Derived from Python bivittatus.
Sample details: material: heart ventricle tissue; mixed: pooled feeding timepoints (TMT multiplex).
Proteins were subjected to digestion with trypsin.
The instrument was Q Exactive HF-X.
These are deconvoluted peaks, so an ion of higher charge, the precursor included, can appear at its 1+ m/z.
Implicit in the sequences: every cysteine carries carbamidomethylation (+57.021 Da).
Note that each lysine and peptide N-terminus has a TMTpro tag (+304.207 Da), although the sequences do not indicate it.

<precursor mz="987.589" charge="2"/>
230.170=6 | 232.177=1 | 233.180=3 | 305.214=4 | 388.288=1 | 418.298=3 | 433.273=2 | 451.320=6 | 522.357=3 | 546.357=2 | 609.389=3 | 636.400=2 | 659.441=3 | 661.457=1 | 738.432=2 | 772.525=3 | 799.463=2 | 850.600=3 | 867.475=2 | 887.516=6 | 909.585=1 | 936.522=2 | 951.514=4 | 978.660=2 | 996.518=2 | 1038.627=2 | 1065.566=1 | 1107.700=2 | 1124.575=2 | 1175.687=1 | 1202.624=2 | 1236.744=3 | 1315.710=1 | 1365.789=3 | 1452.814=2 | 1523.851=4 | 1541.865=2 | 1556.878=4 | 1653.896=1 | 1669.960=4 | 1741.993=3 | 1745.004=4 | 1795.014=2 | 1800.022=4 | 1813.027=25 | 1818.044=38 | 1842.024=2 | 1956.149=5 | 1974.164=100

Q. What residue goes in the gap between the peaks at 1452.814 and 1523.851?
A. The spacing comes out at 71.037. That corresponds to alanine (A), residue mass 71.037.

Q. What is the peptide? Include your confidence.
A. LKQEEESAK
Probability: 99%
Could also be: none

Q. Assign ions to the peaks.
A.
tag ion	305.214
b1	418.298
y1	451.320
y2	522.357
y3	609.389
y4	738.432
b2	850.600
y5	867.475
b3	978.660
y6	996.518
b4	1107.700
y7	1124.575
b5	1236.744
b6	1365.789
b7	1452.814
b8	1523.851
y8	1556.878
parent	1974.164

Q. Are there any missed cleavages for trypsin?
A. Missed cleavages: 1; C-terminal to K2.

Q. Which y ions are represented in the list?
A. y1, y2, y3, y4, y5, y6, y7 and y8.